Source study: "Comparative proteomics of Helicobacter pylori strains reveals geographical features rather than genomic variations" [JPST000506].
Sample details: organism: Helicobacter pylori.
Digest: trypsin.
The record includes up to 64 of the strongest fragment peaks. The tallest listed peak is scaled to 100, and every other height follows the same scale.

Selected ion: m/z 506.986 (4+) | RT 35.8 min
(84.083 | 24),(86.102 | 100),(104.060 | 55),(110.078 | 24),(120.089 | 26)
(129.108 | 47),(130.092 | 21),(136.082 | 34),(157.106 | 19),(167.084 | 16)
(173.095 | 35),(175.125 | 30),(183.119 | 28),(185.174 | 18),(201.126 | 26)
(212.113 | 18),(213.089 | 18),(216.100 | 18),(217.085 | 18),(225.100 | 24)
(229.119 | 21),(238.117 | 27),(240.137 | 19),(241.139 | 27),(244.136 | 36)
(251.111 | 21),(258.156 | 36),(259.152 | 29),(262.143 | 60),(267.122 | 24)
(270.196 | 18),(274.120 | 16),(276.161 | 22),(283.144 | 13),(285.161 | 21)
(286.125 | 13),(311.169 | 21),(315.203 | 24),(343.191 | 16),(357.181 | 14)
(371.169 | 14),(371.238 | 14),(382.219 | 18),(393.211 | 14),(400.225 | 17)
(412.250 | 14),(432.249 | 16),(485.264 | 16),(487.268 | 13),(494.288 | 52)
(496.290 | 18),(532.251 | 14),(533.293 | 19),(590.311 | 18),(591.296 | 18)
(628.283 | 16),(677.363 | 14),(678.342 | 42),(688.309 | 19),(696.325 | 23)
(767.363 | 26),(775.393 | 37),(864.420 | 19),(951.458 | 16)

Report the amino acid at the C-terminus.
The residue is arginine (R).

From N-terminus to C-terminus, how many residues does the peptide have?
19 residues in total.

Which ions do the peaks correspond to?
mz,ion
175.13,y1
276.16,y2
212.11,y3(2+)
494.29,y4
696.33,y6
767.36,y7
864.42,y8
951.46,y9
229.12,b2
157.11,y1-18
258.16,y2-18
591.30,y5-18
678.34,y6-18
201.13,a2

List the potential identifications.
IDGETNTDDLSPASDAFTR, 99%

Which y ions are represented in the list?
y1, y2, y3, y4, y6, y7, y8 and y9.

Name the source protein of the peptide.
Aconitate hydratase B (acnB, P56418, Helicobacter pylori), residues 176 to 194.

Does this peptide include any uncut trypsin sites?
Zero missed sites.

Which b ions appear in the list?
b2.